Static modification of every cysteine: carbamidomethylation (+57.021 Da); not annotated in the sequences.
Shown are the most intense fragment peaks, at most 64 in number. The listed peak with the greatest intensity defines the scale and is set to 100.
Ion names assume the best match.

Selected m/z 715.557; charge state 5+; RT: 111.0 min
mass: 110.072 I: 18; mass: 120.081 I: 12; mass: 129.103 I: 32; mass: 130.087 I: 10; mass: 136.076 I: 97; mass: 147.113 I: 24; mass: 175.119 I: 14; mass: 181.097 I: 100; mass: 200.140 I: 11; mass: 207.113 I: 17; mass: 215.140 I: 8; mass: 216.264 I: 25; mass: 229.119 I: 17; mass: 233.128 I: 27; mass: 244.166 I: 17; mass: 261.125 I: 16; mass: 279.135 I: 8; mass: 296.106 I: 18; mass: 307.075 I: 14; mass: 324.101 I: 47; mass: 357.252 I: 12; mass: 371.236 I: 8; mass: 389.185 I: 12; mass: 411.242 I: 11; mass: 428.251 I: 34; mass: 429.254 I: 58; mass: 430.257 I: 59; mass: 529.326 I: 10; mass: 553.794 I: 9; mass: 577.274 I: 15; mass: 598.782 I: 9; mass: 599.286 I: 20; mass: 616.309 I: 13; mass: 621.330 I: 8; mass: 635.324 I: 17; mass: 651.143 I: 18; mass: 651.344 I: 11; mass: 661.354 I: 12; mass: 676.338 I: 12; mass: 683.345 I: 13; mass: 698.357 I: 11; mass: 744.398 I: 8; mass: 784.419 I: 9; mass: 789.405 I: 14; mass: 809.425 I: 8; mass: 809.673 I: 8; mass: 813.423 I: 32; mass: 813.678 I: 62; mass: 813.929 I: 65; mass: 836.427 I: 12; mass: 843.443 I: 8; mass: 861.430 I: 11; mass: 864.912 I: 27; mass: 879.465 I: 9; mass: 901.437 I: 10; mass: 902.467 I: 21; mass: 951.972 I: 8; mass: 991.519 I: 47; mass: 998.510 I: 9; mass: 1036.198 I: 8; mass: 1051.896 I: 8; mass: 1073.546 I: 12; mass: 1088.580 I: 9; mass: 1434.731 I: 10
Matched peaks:
110.07 imm(H)
129.10 y(1)-H2O
130.09 y(1)-NH3
136.08 imm(Y)
147.11 y(1)
296.11 a(2)
324.10 b(2)
357.25 y(3)
371.24 y(6)^2+
389.19 int. PYQ
616.31 int. PYQNI
661.35 y(17)^3+
676.34 b(16)^3+
836.43 y(21)^3+
991.52 y(17)^2+
1434.73 y(12)
Possible peptides: {"YCPYQNIKPQHYPSIHITAYENDERVPLK": 0.90}
Mods: only the fixed ones
Elemental formula: C162H241N43O47S
Calculated mass: 3572.7511 Da
Cleavages seen: 8 of 28
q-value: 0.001
Source protein: Prolyl endopeptidase-like (PREPL, Q4J6C6)
Taxon: Homo sapiens
Neutral mass: 3572.749 Da
Residues whose order the peaks leave open: Y1-C2, P3-K8, P9-Y12, P13-H16, T18-D23, E24-V26, P27-L28

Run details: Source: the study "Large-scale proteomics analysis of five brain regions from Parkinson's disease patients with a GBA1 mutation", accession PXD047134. Sample: Homo sapiens. Experimental condition: material: brain tissue; clinical group: idiopathic Parkinson's disease. The peptides come from proteins digested with trypsin. Tandem mass spectra were obtained on Q Exactive HF by means of HCD fragmentation.